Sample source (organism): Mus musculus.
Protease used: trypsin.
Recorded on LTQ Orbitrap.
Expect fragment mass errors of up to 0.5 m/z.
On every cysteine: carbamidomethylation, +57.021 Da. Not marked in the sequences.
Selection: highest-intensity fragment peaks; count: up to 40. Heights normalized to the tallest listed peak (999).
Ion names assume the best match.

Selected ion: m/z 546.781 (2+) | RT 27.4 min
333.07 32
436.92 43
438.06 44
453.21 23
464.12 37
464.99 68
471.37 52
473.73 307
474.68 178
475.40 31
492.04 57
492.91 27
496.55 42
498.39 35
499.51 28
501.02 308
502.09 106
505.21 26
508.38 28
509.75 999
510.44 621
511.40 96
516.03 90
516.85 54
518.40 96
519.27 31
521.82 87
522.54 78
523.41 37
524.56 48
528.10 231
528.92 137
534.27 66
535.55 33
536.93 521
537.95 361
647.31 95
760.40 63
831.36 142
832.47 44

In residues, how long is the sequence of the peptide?
9 residues in total.

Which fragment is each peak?
518.40 (y4), 647.31 (y5 +E), 760.40 (y6 +L), 831.36 (y7 +A), 333.07 (b3 +TCA), 519.27 (y4 isotope), 832.47 (y7 isotope)

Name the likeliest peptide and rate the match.
TCALEHVTR[+6.0201]
ID confidence: highly likely, 85%
Other candidates: another sequence or form [less likely, 15%]

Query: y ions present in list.
y4, y5, y6 and y7.

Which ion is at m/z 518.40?
The peak at m/z 518.40 is assigned to y4, which represents the last 4 residues (HVTR), charge 1+.